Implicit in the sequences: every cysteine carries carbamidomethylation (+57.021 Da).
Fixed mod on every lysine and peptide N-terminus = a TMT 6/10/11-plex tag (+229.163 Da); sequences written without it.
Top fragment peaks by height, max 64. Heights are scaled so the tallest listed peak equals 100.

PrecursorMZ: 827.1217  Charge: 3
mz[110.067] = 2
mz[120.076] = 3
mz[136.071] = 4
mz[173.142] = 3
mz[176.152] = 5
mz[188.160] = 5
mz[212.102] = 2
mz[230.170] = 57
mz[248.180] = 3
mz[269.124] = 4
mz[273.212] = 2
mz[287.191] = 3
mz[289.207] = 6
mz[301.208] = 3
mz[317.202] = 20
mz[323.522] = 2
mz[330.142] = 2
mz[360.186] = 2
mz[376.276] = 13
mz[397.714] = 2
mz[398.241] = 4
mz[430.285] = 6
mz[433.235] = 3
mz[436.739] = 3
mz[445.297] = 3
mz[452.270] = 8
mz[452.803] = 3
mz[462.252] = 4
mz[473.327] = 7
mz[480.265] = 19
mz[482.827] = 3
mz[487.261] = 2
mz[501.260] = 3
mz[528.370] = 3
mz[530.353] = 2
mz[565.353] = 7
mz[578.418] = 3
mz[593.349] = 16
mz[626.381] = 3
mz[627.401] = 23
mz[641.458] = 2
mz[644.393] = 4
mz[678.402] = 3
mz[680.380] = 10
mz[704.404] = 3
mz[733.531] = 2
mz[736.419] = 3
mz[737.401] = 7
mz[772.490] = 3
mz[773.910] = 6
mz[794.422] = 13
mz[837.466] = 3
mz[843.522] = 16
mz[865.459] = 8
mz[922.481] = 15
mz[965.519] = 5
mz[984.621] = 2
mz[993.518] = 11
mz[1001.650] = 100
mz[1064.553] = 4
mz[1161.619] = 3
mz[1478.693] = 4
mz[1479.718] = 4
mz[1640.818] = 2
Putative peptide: SYLSGGAGAAGGGGADPGNKK (secure, 99%)
Mods: only the fixed ones; Chemical formula: C98[13C]12H178N27[15N]3O34; Calculated mass: 2478.3435 Da; Matched intensity: 68%; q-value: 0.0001; Protein match: Transcriptional repressor protein YY1 (YY1, P25490); Location: 184-204; Species: Homo sapiens; Measured neutral mass: 2478.343 Da; Stretches of unproven order: G11-D16, G18-N19
What each peak is: y1 (376.28) | y2 (733.53) | y4++ (452.80) | y5 (1001.65) | b1 (317.20) | b2 (480.27) | b3 (593.35) | b4 (680.38) | b5 (737.40) | b6 (794.42) | b7 (865.46) | b8 (922.48) | b9 (993.52) | b10 (1064.55) | b16 (1478.69) | y5-NH3 (984.62) | b2-H2O (462.25) | a1 (289.21) | a2 (452.27) | a3 (565.35) | a7 (837.47) | a9 (965.52) | int PGN (269.12) | int PGNK (626.38) | cleaved tag (230.17)

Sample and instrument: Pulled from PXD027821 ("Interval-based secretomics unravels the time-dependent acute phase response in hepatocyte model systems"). Taxonomy: Homo sapiens. Sample details: material: secretome (cell culture supernatant). Digested with trypsin. The instrument in this experiment was Q Exactive.